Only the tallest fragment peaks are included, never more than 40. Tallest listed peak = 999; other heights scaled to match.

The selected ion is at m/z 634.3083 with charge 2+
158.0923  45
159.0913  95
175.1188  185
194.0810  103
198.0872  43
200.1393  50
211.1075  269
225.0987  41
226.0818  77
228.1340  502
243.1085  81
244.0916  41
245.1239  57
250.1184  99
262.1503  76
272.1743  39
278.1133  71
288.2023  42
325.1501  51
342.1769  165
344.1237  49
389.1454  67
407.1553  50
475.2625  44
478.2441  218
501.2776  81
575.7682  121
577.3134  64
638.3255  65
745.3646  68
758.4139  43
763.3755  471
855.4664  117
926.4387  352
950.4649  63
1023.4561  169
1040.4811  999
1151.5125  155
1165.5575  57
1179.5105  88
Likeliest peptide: VQNYEGVCISR - 99%
Elemental formula: C53H86N16O18S | Calculated mass: 1266.6027 Da | Mass error: -0.5 ppm | Cleavages seen: 7 of 10 | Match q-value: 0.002 | Neutral mass: 1266.602 Da | Stretches of unproven order: V1-Q2, E5-G6, C8-I9
Peak annotations:
- 158.0923: y1-NH3+
- 175.1188: y1+
- 200.1393: a2+
- 211.1075: b2-NH3+
- 228.1340: b2+
- 243.1085: int(QN)
- 245.1239: y2-NH3+
- 250.1184: int(NY-CO)
- 262.1503: y2+
- 278.1133: int(NY)
- 325.1501: b3-NH3+
- 342.1769: b3+
- 389.1454: int(EGVC)
- 407.1553: int(NYE)
- 478.2441: y4+
- 575.7682: y10-H2O++
- 577.3134: y5+
- 745.3646: y7-H2O+
- 763.3755: y7+
- 926.4387: y8+
- 1023.4561: y9-NH3+
- 1040.4811: y9+
- 1151.5125: y10-NH3+

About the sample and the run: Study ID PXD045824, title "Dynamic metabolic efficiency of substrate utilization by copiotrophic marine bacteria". Organisms in this study: Alteromonas macleodii and Ruegeria pomeroyi DSS-3. Experimental condition: strain: DSS-3; material: cells; medium: acetate. Digestion enzyme: trypsin. Mass spectrometer: Orbitrap Fusion.